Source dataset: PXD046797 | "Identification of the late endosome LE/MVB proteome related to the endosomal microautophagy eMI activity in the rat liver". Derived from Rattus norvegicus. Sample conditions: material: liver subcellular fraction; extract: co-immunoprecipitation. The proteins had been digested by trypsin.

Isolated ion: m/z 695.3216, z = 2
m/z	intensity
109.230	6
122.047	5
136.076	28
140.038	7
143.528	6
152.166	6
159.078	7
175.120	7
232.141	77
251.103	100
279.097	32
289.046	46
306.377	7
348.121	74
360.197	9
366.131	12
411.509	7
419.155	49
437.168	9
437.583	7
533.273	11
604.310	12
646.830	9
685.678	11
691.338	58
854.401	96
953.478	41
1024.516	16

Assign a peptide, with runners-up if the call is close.
1. DYSAVYSASVN(+0.98)GR (0.98)

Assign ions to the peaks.
mz,ion
251.103,a2+
854.401,y8+
232.141,y2+
348.121,b3-H2O+
691.338,y7+
419.155,b4-H2O+
953.478,y9+
279.097,b2+
136.076,Y immonium
1024.516,y10+
604.310,y6+
366.131,b3+
533.273,y5+
437.168,b4+
159.078,internal SA
175.120,y1+

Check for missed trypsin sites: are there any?
None were missed.

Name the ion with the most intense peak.
The peak at m/z 251.103 is the ion a2+, which here means the first 2 residues (DY), charge 1+, minus CO.

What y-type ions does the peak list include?
y1, y2, y5, y6, y7, y8, y9 and y10.